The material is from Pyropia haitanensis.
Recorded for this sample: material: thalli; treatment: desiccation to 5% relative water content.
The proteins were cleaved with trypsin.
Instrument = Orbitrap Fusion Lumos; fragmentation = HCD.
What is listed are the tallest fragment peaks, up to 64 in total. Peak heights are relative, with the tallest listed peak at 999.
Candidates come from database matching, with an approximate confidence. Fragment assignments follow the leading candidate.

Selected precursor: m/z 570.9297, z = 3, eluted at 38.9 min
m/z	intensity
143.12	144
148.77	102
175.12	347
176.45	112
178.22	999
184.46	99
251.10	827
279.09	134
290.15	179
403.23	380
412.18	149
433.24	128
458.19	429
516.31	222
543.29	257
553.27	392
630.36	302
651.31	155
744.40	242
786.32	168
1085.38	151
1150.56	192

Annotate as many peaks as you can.
ion	m/z
y(1)	175.12
y(2)	290.15
y(3)	403.23
y(4)	516.31
y(5)	630.36
y(6)	744.40
y(9)	1150.56
b(2)	279.09
y(11)-NH3++	651.31
b(7)-H2O	786.32
a(2)	251.10
internal NPAE	412.18

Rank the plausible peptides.
DYNPAENYNNLLDR - very strong

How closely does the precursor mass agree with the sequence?
The m/z should be 570.9288 in theory, so the error is +1.6 ppm.